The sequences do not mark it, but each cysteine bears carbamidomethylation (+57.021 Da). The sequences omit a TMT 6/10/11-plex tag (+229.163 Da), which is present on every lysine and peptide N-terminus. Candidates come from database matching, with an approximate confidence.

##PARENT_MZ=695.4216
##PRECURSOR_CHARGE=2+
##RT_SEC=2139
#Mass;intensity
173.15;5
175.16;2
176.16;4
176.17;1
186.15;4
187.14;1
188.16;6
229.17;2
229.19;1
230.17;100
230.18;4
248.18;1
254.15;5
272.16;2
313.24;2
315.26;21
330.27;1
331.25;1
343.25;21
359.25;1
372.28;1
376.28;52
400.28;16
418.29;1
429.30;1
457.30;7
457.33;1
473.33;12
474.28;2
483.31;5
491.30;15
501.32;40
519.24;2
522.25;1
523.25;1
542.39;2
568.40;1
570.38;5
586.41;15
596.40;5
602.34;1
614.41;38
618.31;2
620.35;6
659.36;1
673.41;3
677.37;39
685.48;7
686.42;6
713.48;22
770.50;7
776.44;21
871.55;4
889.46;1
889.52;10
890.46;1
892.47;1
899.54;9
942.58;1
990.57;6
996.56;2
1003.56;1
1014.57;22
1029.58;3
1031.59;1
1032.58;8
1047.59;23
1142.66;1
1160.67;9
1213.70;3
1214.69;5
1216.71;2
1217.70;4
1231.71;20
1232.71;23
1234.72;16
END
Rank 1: LGTLVGEDK - 99%
Modified residues: only the fixed ones
Calculated monoisotopic mass: 1388.8281 Da
Error: +0.4 ppm
Intensity explained: 77%
Bond coverage: 8 of 8
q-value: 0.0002
Observed mass: 1388.829 Da
Stretches of unproven order: none
Matched peaks:
- whole tag, 230.17
- internal-GTL-H2O, 254.15
- internal-GTL, 272.16
- a1, 315.26
- b1, 343.25
- y1-NH3, 359.25
- a2, 372.28
- y1, 376.28
- b2, 400.28
- a3, 473.33
- y2-NH3, 474.28
- b3-H2O, 483.31
- y2, 491.30
- b3, 501.32
- a4, 586.41
- b4-H2O, 596.40
- y3-H2O, 602.34
- b4, 614.41
- y3, 620.35
- y4-H2O, 659.36
- y4, 677.37
- a5, 685.48
- parent-H2O++, 686.42
- b5, 713.48
- b6, 770.50
- y5, 776.44
- a7, 871.55
- y6, 889.52
- b7, 899.54
- y7, 990.57
- b8-H2O, 996.56
- b8, 1014.57
- y8-H2O, 1029.58
- y8, 1047.59

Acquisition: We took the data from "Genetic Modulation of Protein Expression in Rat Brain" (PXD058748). Sample: Rattus norvegicus. Sample details: material: whole brain. Cleaved with trypsin. Note that the data were acquired on Orbitrap Fusion with HCD fragmentation.